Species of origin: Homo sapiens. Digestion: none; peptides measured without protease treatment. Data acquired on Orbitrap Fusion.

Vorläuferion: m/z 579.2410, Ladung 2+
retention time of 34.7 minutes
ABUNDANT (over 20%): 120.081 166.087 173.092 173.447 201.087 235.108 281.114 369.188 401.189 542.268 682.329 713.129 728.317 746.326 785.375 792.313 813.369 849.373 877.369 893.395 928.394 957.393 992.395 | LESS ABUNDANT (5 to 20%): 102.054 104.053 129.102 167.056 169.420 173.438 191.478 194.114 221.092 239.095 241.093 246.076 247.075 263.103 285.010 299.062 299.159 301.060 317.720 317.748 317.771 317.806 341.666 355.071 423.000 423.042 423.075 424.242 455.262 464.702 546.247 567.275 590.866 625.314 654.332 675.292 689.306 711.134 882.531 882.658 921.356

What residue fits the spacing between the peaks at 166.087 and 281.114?
Difference 115.027, in line with aspartate (D) (residue mass 115.027).

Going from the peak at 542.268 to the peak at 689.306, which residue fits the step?
The gap comes to 147.038. The residue that fits is methionine (M) with oxidation, residue mass 147.035.

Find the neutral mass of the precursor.
1156.467 Da; that is (m/z − 1.00728) times 2.

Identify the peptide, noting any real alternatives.
AEARNM[+15.9949]GMDF
Posterior probability: 99%

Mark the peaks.
imm E = 102.05; imm M = 104.05; imm F = 120.08; y1 = 166.09; a2 = 173.09; b2 = 201.09; y2-H2O = 263.10; y2 = 281.11; b5 = 542.27; b7-CH4SO = 682.33; b6 = 689.31; b7-H2O = 728.32; b7 = 746.33; b8-CH4SO = 813.37; a8 = 849.37; b8 = 877.37; y8-CH4SO = 893.40; b9-CH4SO = 928.39; y8 = 957.39; b9 = 992.40

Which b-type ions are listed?
b2, b5, b6, b7, b8 and b9.

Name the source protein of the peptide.
Procollagen-lysine,2-oxoglutarate 5-dioxygenase 2 (PLOD2, O00469), residues 369 to 378.